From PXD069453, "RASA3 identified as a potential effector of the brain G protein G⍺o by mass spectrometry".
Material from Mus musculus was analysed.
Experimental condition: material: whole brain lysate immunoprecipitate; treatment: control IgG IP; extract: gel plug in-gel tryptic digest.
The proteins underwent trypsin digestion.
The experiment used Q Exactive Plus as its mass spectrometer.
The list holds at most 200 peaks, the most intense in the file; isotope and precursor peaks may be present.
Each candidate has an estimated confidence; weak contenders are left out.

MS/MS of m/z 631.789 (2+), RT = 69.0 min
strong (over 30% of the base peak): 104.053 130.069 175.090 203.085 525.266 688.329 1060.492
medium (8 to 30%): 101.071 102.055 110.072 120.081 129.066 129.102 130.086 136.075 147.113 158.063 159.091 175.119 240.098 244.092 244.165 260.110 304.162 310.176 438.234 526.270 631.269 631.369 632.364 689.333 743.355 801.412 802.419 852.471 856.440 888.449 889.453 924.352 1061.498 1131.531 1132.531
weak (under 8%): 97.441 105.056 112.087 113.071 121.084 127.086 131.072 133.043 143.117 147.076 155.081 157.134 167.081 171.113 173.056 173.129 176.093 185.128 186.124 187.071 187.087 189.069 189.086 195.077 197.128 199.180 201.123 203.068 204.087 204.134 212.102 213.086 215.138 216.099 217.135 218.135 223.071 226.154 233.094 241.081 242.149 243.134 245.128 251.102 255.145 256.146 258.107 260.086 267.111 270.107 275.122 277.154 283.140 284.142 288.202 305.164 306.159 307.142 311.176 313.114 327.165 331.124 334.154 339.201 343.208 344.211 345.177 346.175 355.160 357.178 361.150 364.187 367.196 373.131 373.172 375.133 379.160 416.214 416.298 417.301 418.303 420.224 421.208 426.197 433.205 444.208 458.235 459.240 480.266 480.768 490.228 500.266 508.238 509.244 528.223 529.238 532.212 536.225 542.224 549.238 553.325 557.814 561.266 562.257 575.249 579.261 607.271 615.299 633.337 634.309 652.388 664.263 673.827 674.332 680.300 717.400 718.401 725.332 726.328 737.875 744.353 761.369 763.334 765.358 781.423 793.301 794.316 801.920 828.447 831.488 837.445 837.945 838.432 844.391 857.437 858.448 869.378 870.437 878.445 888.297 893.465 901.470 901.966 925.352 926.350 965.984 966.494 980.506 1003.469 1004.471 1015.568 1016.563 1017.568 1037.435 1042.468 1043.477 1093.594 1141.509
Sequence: MAGDSLYSQYK (99%)
Calculated mass: 1261.5649 Da | Matched intensity: 54% | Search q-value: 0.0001 | Residues the ladder does not order: none
Labelled peaks: imm. Q = 101.07; imm. M = 104.05; imm. M iso1 = 105.06; int(AG) = 129.07; y1-H2O = 129.10; y1-NH3 = 130.09; imm. Y = 136.08; y1 = 147.11; int(GD) = 173.06; int(SL-CO) = 173.13; a2 = 175.09; a2 iso1 = 176.09; int(SL) = 201.12; int(DS) = 203.07; b2 = 203.09; b2 iso1 = 204.09; int(SQ) = 216.10; int(YS-H2O) = 233.09; int(AGD) = 244.09; int(YS) = 251.10; int(GDS) = 260.09; int(LY) = 277.15; y2 = 310.18; int(AGDS) = 331.12; int(SLY-H2O) = 346.18; int(YSQ-H2O) = 361.15; int(SLY) = 364.19; int(GDSL) = 373.17; b4 = 375.13; int(YSQ) = 379.16; y3-H2O = 420.22; y3-NH3 = 421.21; y3 = 438.23; y4-NH3 = 508.24; y4-NH3 iso1 = 509.24; y4 = 525.27; y4 iso1 = 526.27; int(YSQY) = 542.22; b6 = 575.25; y5 = 688.33; y5 iso1 = 689.33; y6 = 801.41; y6 iso1 = 802.42; y7-H2O = 870.44; y7 = 888.45; y7 iso1 = 889.45; y8 = 1003.47; y8 iso1 = 1004.47; y9 = 1060.49; y9 iso1 = 1061.50; y10 = 1131.53; y10 iso1 = 1132.53
Looks chimeric with: KLEEDQIIMEDQNC(cam)K, charge 3, m/z 631.63; its peaks: y2 = 307.14; b5 = 615.30; b6 = 743.36; b7 = 856.44; y7 = 924.35; y8 = 1037.44